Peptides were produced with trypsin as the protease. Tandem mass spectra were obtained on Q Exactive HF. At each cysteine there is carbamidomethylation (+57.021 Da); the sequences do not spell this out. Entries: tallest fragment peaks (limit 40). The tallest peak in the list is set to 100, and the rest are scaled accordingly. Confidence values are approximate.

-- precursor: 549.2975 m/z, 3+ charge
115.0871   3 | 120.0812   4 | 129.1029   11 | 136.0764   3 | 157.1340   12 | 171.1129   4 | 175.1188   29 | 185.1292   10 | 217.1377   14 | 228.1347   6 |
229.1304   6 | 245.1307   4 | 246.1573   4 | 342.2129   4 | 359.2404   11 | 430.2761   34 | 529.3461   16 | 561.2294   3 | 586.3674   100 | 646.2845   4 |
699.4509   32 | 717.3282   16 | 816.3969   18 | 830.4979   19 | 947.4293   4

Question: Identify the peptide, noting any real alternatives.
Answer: ALAM[+15.9949]GADAVMLGVALAR - confident, 99%

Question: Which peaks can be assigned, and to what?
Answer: {"157.1340": "a2", "171.1129": "internal AV", "175.1188": "y1", "185.1292": "b2", "217.1377": "internal ML-CO", "228.1347": "internal GVA", "229.1304": "y2-NH3", "245.1307": "internal ML", "246.1573": "y2", "342.2129": "y3-NH3", "359.2404": "y3", "430.2761": "y4", "529.3461": "y5", "586.3674": "y6", "646.2845": "b7", "699.4509": "y7", "717.3282": "b8", "816.3969": "b9", "830.4979": "y8", "947.4293": "b10"}

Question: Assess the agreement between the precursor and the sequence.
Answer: The error is +0.9 ppm, given a calculated m/z of 549.2970.

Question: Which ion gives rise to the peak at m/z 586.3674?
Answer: The annotation at m/z 586.3674 is y6, which stands for the last 6 residues (GVALAR), charge 1+.